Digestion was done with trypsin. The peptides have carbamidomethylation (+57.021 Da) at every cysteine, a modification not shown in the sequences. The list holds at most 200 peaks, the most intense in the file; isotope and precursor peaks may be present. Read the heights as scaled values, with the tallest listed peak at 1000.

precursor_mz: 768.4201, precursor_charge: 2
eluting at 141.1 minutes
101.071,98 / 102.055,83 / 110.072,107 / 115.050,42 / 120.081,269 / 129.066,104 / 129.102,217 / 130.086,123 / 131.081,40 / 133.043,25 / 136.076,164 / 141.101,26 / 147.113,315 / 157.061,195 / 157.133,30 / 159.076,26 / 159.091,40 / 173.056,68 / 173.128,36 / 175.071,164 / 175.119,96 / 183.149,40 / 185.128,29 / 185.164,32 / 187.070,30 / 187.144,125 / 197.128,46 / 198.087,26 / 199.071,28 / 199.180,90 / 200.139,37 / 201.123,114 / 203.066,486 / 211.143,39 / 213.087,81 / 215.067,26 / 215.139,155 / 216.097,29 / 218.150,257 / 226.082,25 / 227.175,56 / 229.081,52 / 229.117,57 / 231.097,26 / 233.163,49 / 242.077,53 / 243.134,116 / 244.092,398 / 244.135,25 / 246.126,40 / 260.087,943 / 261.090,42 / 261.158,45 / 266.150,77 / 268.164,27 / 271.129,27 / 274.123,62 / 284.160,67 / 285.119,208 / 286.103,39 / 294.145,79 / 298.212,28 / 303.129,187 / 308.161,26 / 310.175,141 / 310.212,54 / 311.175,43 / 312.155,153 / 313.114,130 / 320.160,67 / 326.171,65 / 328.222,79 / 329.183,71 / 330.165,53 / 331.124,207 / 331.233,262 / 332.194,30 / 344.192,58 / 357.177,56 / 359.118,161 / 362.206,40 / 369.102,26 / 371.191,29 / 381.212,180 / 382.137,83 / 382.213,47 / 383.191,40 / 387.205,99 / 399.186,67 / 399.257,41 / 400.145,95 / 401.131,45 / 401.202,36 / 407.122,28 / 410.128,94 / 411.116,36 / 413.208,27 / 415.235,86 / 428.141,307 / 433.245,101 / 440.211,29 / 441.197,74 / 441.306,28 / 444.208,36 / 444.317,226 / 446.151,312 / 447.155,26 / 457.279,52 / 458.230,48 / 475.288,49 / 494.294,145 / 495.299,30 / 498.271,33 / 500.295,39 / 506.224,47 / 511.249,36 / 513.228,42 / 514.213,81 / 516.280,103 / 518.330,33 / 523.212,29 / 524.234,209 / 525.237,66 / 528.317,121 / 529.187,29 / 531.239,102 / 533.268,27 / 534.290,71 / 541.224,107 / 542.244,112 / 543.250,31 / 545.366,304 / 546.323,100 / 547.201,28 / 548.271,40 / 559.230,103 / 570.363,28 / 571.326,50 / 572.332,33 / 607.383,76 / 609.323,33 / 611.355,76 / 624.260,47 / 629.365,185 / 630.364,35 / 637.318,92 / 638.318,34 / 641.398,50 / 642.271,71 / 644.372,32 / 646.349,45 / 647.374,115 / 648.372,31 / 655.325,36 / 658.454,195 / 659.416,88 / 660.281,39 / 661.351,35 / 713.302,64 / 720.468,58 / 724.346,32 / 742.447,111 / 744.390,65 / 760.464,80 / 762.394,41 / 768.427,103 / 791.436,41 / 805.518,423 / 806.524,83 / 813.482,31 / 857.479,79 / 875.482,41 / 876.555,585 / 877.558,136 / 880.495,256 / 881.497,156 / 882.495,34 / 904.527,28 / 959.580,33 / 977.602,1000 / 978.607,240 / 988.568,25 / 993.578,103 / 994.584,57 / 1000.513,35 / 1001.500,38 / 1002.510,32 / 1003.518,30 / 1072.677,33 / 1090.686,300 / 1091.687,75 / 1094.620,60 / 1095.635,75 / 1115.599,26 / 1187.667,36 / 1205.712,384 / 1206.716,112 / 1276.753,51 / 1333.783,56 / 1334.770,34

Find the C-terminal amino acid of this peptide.
It is lysine (K).

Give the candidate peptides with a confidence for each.
SN(+0.98)GADLTAFLTLLAK (95%)

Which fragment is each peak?
147.11 y1
218.15 y2
331.23 y3
444.32 y4
545.37 y5
658.45 y6
805.52 y7
876.56 y8
977.60 y9
1090.69 y10
1205.71 y11
1276.75 y12
1333.78 y13
203.07 b2
260.09 b3
331.12 b4
446.15 b5
559.23 b6
660.28 b7
129.10 y1-H2O
130.09 y1-NH3
200.14 y2-H2O
201.12 y2-NH3
1072.68 y10-H2O
242.08 b3-H2O
313.11 b4-H2O
428.14 b5-H2O
541.22 b6-H2O
642.27 b7-H2O
713.30 b8-H2O
175.07 a2
303.13 a4
531.24 a6
101.07 internal-GA-CO
129.07 internal-GA
157.13 internal-LA-CO
159.08 internal-AD-CO
173.06 internal-N(+0.98)G
185.13 internal-LA
187.07 internal-AD
187.14 internal-LT-CO
197.13 internal-LT-H2O
199.18 internal-LL-CO
215.14 internal-LT
227.18 internal-LL
229.12 internal-DL
233.16 internal-FL-CO
244.09 internal-N(+0.98)GA
261.16 internal-FL
298.21 internal-LLA
310.21 internal-LTL-H2O
312.16 internal-DLT-H2O
320.16 internal-TAF
328.22 internal-LTL
330.17 internal-DLT
332.19 internal-AFL
357.18 internal-GADL
359.12 internal-N(+0.98)GAD
362.21 internal-FLT
399.26 internal-TLLA
401.20 internal-ADLT
433.25 internal-LTAF
441.31 internal-LTLL
475.29 internal-FLTL
120.08 F immonium
261.09 b3 13C
447.16 b5 13C
806.52 y7 13C
877.56 y8 13C
978.61 y9 13C
1091.69 y10 13C
1206.72 y11 13C

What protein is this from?
Spectrin alpha chain, erythrocytic 1 (Spta1, P08032), residues 1951 to 1965.

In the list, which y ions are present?
y1, y2, y3, y4, y5, y6, y7, y8, y9, y10, y11, y12 and y13.

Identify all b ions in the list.
b2, b3, b4, b5, b6 and b7.